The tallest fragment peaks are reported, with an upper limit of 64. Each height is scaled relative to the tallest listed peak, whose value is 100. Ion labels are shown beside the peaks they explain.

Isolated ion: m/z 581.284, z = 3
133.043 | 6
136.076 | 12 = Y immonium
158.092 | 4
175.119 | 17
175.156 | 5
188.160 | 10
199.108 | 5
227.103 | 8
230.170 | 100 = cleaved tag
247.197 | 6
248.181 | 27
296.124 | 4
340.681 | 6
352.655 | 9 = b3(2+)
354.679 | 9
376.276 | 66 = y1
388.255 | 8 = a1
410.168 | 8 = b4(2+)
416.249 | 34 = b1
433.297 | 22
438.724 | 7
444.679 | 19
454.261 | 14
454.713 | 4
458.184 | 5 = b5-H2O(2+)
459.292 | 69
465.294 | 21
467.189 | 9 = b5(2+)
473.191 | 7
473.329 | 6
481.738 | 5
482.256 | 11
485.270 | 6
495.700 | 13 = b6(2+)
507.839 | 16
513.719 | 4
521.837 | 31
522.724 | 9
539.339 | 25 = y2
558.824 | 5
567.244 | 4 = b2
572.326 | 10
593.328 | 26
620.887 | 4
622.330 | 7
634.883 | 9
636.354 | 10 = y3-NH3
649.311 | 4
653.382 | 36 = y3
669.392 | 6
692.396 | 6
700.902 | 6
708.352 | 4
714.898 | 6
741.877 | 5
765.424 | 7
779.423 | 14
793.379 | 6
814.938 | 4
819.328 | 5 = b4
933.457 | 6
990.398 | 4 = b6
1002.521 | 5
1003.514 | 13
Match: (tmt)-WC(triox)HDNGVNYK(tmt) - probable
Calculated monoisotopic mass: 1740.8295 Da; Matched intensity: 40%; Cleavages seen: 9 of 9; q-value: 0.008; From protein: Fibronectin (FN1, P02751); Protein's organism: Homo sapiens; Order taken from the database: none

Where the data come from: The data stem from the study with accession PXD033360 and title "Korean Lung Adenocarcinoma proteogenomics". Sample: Homo sapiens. Recorded for this sample: material: lung tissue; clinical group: never-smoker lung adenocarcinoma without EGFR or ALK alteration; extract: tryptic peptides, high-pH reversed-phase fraction, global proteome; fraction: 16. Proteolytic enzyme: trypsin. For these measurements the instrument was Q Exactive and fragmentation was done by HCD.